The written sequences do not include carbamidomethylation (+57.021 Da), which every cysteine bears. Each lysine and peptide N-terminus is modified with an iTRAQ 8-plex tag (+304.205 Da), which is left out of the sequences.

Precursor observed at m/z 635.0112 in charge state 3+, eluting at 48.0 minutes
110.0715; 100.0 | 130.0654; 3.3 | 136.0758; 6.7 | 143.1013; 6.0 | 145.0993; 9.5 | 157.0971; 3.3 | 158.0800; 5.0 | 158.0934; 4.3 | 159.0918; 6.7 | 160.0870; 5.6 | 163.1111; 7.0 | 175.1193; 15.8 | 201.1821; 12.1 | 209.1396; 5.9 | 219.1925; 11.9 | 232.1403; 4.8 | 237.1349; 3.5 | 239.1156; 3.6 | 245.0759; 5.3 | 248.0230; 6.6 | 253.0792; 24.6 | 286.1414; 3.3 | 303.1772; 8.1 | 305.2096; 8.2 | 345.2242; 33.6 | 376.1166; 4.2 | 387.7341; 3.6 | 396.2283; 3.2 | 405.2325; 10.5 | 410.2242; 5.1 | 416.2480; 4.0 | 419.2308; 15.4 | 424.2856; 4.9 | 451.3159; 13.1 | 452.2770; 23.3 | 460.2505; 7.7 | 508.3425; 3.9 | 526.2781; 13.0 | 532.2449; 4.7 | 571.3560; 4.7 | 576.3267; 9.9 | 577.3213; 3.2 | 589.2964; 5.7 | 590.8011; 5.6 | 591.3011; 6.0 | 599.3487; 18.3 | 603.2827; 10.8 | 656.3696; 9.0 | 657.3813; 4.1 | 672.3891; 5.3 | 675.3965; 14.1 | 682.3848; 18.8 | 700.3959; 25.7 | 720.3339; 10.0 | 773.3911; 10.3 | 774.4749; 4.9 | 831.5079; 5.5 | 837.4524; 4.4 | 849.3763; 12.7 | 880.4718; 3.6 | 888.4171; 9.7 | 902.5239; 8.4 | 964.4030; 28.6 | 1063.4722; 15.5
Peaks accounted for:
- y1-NH3, 158.0934
- y1, 175.1193
- y2, 232.1403
- y3, 303.1772
- cleaved tag, 305.2096
- y5, 532.2449
- b3, 576.3267
- y6, 603.2827
- b4-H2O, 657.3813
- b4, 675.3965
- y8, 773.3911
- b5, 774.4749
- y9, 888.4171
- b7, 902.5239
Sequences that fit:
- N(deam)GVVVGAIDGLANDAGR - probable
Modifications: deamidation on N1
Chemical formula: C73[13C]7H135N24[15N]O28
Monoisotopic mass: 1902.0114 Da
Error: +0.2 ppm
Protein's organism: Penaeus vannamei
Neutral mass: 1902.012 Da

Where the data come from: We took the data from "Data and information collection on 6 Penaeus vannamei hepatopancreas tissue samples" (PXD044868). The sample was taken from Penaeus vannamei. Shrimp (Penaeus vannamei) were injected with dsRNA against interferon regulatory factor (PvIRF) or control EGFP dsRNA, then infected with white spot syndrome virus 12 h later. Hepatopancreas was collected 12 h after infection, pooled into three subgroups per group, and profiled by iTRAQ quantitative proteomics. Sample details: material: hepatopancreas; treatment: white spot syndrome virus infection; time: 12 h post infection. Digested with trypsin. Which instrument? Q Exactive HF.